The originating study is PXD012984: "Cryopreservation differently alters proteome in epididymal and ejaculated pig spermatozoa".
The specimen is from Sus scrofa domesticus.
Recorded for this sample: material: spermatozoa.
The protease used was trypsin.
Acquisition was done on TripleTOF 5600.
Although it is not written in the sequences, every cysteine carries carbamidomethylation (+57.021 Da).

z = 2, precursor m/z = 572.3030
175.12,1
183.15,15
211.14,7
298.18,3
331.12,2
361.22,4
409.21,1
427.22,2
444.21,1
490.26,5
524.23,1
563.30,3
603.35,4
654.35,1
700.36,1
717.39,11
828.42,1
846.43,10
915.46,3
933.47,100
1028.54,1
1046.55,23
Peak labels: 175.12 = y1, 361.22 = y3, 490.26 = y4, 603.35 = y5, 717.39 = y6, 846.43 = y7, 933.47 = y8, 1046.55 = y9, 211.14 = b2, 298.18 = b3, 427.22 = b4, 654.35 = b6, 700.36 = y6-NH3, 828.42 = y7-H2O, 915.46 = y8-H2O, 1028.54 = y9-H2O, 409.21 = b4-H2O, 524.23 = b5-NH3, 183.15 = a2, 563.30 = p-H2O++, 331.12 = int SEN, 444.21 = int ISEN
Sequence: PISENLESVR (probable)
Calculated mass: 1142.5932 Da | Mass error: -1.5 ppm | Measured neutral mass: 1142.591 Da | Order not shown by the fragments: S8-V9